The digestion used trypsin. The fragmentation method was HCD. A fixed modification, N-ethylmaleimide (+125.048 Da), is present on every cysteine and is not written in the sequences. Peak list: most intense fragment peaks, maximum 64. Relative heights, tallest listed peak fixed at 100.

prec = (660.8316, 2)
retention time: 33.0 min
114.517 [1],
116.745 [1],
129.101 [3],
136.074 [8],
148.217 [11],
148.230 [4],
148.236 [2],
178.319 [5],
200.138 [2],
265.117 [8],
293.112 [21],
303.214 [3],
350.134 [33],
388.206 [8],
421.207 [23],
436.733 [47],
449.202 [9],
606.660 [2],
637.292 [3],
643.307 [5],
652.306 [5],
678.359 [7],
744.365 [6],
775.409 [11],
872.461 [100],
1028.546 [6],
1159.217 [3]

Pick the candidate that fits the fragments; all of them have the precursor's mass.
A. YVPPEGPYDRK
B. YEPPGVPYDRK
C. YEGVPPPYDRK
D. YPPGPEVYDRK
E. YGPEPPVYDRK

Choice C, YEGVPPPYDRK. Matches (b and y ions) = 3 for A, 5 for B, 11 for C, 1 for D and 1 for E.

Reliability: 99%
What each peak is: 129.101: y1-H2O; 136.074: immonium Y; 265.117: a2; 293.112: b2; 303.214: y2; 350.134: b3; 388.206: y6^2+; 421.207: a4; 436.733: y7^2+; 449.202: b4; 643.307: b6; 678.359: y5; 775.409: y6; 872.461: y7; 1028.546: y9